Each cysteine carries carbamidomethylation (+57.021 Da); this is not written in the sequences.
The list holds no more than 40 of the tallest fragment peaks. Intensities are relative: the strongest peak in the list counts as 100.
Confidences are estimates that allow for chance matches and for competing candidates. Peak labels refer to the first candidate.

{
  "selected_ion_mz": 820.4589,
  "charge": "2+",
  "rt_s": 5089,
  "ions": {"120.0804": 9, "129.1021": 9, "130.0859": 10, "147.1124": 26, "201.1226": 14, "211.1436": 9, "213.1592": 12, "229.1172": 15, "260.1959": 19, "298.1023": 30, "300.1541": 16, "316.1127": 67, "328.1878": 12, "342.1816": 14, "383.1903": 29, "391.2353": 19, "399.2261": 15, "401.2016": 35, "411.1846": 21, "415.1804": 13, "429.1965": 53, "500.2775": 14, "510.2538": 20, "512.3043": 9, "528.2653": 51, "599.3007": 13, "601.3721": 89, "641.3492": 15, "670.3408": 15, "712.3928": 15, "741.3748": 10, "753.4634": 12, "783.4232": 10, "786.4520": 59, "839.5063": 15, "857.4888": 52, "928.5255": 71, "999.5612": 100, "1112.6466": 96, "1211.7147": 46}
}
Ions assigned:
147.11	y1 +K
260.20	y2 +I
391.24	y3 +M
601.37	y5 +PL
786.45	y7 +GQ
857.49	y8 +A
928.53	y9 +A
999.56	y10 +A
1112.65	y11 +I
1211.71	y12 +V
316.11	b3 +EAD
429.20	b4 +I
528.27	b5 +V
641.35	b6 +I
783.42	b8 +AA
129.10	y1-18
130.09	y1-17
298.10	b3-18
411.18	b4-18
510.25	b5-18
401.20	a4
201.12	DI-28 internal
211.14	PL internal
213.16	IV internal
229.12	DI internal
300.15	ADI internal
328.19	DIV internal
342.18	PLM internal
Likeliest peptide: EADIVIAAAGQPLMIK
Reliability: 99%
Formula: C73H126N18O22S; Calculated mass: 1638.9015 Da; Share of listed intensity explained: 86%; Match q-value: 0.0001; Source protein: Uncharacterized protein (AXG93_673s1540, A0A176WIM3); Organism: Marchantia polymorpha; Stretches of unproven order: E1-D3, G10-Q11, P12-L13

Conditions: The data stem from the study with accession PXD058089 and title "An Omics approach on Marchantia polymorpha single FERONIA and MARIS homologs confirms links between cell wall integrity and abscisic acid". The specimen is from Marchantia polymorpha. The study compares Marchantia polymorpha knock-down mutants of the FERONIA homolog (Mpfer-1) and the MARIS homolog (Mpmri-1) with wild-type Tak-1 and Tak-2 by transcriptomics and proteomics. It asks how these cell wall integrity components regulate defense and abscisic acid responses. Recorded for this sample: run type: fraction series; material: thallus with rhizoids; pooled conditions: Tak-1, Tak-2, Mpfer-1, Mpmri-1; extract: strong cation exchange fractionation; fraction: SCX fraction 5. The proteins had been digested by trypsin. Mass spectrometer: Q Exactive Plus. Fragmentation method: HCD.